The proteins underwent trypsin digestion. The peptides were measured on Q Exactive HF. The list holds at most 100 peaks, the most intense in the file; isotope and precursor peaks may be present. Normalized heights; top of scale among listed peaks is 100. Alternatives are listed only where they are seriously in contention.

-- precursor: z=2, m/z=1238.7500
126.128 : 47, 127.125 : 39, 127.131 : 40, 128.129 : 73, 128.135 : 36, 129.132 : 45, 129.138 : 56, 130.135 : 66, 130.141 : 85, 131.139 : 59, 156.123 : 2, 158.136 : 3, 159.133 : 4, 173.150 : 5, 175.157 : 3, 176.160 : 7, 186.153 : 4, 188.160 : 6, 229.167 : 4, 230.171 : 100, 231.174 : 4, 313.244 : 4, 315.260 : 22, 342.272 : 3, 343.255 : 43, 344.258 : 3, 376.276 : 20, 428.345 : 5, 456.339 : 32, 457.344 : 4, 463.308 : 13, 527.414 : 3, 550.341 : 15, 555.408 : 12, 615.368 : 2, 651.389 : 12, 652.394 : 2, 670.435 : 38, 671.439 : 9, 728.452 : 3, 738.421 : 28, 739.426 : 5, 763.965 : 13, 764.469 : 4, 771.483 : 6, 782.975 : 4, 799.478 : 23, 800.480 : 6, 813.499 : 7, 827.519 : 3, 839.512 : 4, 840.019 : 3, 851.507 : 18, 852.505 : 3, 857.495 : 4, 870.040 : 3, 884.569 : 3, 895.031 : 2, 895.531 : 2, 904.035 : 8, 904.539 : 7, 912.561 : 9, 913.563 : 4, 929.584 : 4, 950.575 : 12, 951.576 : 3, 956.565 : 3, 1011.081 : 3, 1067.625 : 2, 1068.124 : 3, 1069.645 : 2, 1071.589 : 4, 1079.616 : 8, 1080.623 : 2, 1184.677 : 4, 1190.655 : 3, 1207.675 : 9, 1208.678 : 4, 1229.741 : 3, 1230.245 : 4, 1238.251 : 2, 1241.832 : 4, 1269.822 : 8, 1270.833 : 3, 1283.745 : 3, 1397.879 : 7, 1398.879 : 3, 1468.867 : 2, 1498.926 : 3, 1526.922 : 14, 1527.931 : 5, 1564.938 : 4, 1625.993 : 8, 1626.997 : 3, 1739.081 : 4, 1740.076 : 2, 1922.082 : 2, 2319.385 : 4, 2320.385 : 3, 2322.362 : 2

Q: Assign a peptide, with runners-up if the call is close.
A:
* [+229.1629]-IIVDELK[+229.1629]QEVISTSSK[+229.1629]	secure

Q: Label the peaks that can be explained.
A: 126.128 is reporter | 127.125 is reporter | 127.131 is reporter | 128.129 is reporter | 128.135 is reporter | 129.132 is reporter | 129.138 is reporter | 130.135 is reporter | 130.141 is reporter | 131.139 is reporter | 230.171 is cleaved tag | 231.174 is cleaved tag iso1 | 315.260 is a1 | 343.255 is b1 | 344.258 is b1 iso1 | 376.276 is y1 | 428.345 is a2 | 456.339 is b2 | 457.344 is b2 iso1 | 463.308 is y2 | 527.414 is a3 | 550.341 is y3 | 555.408 is b3 | 615.368 is internal K[+229.1629]QE | 651.389 is y4 | 652.394 is y4 iso1 | 670.435 is b4 | 671.439 is b4 iso1 | 728.452 is internal ELK[+229.1629]Q | 738.421 is y5 | 739.426 is y5 iso1 | 763.965 is b9^2+ | 764.469 is b9^2+ iso1 | 771.483 is a5 | 782.975 is y10^2+ | 799.478 is b5 | 800.480 is b5 iso1 | 813.499 is b10^2+ | 839.512 is y11^2+ | 840.019 is y11^2+ iso1 | 851.507 is y6 | 852.505 is y6 iso1 | 870.040 is b11^2+ | 884.569 is a6 | 895.031 is y12-H2O^2+ | 895.531 is y12-H2O^2+ iso1 | 904.035 is y12^2+ | 904.539 is y12^2+ iso1 | 912.561 is b6 | 913.563 is b6 iso1 | 950.575 is y7 | 951.576 is y7 iso1 | 1011.081 is y14^2+ | 1067.625 is y15^2+ | 1068.124 is y15^2+ iso1 | 1079.616 is y8 | 1080.623 is y8 iso1 | 1190.655 is y9-NH3 | 1207.675 is y9 | 1208.678 is y9 iso1 | 1229.741 is prec-H2O^2+ | 1230.245 is prec-H2O^2+ iso1 | 1241.832 is a7 | 1269.822 is b7 | 1270.833 is b7 iso1 | 1397.879 is b8 | 1398.879 is b8 iso1 | 1498.926 is a9 | 1526.922 is b9 | 1527.931 is b9 iso1 | 1564.938 is y10 | 1625.993 is b10 | 1626.997 is b10 iso1 | 1739.081 is b11 | 1740.076 is b11 iso1 | 1922.082 is y13